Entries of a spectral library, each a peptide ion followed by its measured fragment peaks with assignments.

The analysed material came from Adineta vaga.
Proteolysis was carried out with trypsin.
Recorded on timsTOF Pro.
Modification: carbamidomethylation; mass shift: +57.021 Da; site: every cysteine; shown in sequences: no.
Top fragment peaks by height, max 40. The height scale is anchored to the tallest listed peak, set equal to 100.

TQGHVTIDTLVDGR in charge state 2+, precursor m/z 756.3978
251.155 18
364.234 26
396.198 20 a4
424.195 24 b4
437.232 16
446.235 18 y4
477.321 18
495.270 17 y9(2+)
523.264 61 b5
531.266 23
540.269 15
608.795 27
613.335 24 y11(2+)
624.313 18 b6
641.840 41 y12(2+)
660.365 34 y6
683.334 12
707.384 22
737.389 20 b7
746.861 23
747.358 52
747.388 29 prec-H2O(2+)
747.879 82 prec-NH3(2+)
748.422 13
748.895 29
749.387 17
775.396 38 y7
838.368 26
852.419 20 b8
882.430 11
888.480 25 y8
936.452 29 b9-NH3
942.468 28
989.527 100 y9
1038.493 50
1079.537 31
1088.596 33 y10
1150.573 14
1151.576 20
1264.654 13 y12-H2O
P(correct): 0.99

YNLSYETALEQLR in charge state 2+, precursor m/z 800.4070
278.114 28 b2
315.166 13 NLS internal
391.200 12 b3
435.268 11
461.208 13 b4-NH3
478.230 13 b4
482.218 11
506.309 11
525.324 21
545.304 13 y4
595.296 17
607.356 29
617.293 11
652.327 17
658.390 22 y5
672.293 10
729.427 26 y6
730.420 12
740.469 14
763.359 17
765.414 11
770.326 13 b6
791.919 12
793.410 14
802.463 31
817.495 56
830.473 48 y7
833.447 27
837.518 100
916.468 14
931.531 37
959.512 45 y8
965.578 16
1003.557 22
1060.576 11
1093.641 24
1117.642 15
1122.576 39 y9
1209.608 40 y10
1288.660 15
P(correct): 0.99

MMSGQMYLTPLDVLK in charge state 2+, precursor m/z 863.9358
235.093 12 a2
244.166 14
263.086 17 b2
279.098 17
318.181 9
380.147 11
404.159 28 MSGQ internal
423.260 11
424.171 12
445.169 9
463.190 14
481.197 11
535.201 23 b5
544.351 14
576.266 15
590.240 16
594.279 13
666.243 30 b6
668.255 20
684.431 100 y6
707.417 85
757.942 21
758.443 38
767.337 18
781.352 10
785.478 70 y7
829.303 11 b7
830.312 12
855.433 17
855.982 13
856.481 16
866.424 10
898.561 63 y8
942.390 15 b8
1010.483 56
1061.621 57 y9
1139.529 38
1192.665 27 y10
1252.615 15
1377.741 10 y12
P(correct): 0.99

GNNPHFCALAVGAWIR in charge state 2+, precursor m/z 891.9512
235.120 17 PH internal
383.168 13 b4
471.222 8
474.285 13 y3
492.234 19 a5
503.197 19 b5-NH3
520.224 46 b5
542.220 14 PHFC internal
557.295 10
602.343 63 y5
639.299 19 a6
655.304 10 b13(2+)
667.297 44 b6
673.326 8
700.863 13 y12(2+)
701.367 28
701.406 28 y6
749.396 100 y13(2+)
754.396 16
772.450 51 y7
797.388 8
806.417 30 y14(2+)
827.325 22 b7
868.922 9
882.940 12 prec-H2O(2+)
883.433 33 prec-NH3(2+)
883.467 15
883.938 73
885.530 19 y8
886.531 19 y8 M+1
893.924 9
896.436 7
956.570 32 y9
1011.444 13 b9
1012.469 10
1116.604 36 y10
1181.554 10 b11
1263.664 18 y11
1264.674 21 y11 M+1
1401.727 8
P(correct): 0.99